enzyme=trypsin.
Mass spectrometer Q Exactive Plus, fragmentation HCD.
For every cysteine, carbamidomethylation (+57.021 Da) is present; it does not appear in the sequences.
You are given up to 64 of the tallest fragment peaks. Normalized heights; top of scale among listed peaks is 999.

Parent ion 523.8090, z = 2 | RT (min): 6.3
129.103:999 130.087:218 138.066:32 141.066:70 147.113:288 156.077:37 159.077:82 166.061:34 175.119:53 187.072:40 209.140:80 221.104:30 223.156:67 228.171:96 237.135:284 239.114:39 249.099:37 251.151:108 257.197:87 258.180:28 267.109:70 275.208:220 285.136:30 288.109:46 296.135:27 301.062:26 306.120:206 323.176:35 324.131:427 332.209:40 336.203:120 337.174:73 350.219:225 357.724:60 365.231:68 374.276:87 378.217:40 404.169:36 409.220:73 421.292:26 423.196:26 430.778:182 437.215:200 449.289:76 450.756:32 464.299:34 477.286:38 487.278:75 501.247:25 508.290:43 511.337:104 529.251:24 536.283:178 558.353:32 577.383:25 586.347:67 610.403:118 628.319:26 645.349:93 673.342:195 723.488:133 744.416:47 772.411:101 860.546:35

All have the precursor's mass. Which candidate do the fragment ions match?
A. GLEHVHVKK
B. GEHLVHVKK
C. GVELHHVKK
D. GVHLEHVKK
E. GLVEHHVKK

Candidate B.

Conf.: near certain, 99%
Fragment ions: 129.103 -> y1-H2O; 130.087 -> y1-NH3; 147.113 -> y1; 159.077 -> a2; 187.072 -> b2; 209.140 -> int(VH-CO); 223.156 -> int(HL-CO); 228.171 -> int(VK); 237.135 -> int(VH); 239.114 -> int(EH-CO); 249.099 -> int(EH-H2O); 251.151 -> int(HL); 257.197 -> y2-H2O; 258.180 -> y2-NH3; 267.109 -> int(EH); 275.208 -> y2; 296.135 -> a3; 306.120 -> b3-H2O; 324.131 -> b3; 336.203 -> int(VHV); 337.174 -> b6^2; 350.219 -> int(HLV); 365.231 -> int(HVK); 374.276 -> y3; 409.220 -> a4; 430.778 -> y7^2; 437.215 -> b4; 449.289 -> int(LVHV); 450.756 -> b8^2; 464.299 -> int(VHVK); 487.278 -> int(HLVH); 508.290 -> a5; 511.337 -> y4; 536.283 -> b5; 610.403 -> y5; 645.349 -> a6; 673.342 -> b6; 723.488 -> y6; 744.416 -> a7; 772.411 -> b7; 860.546 -> y7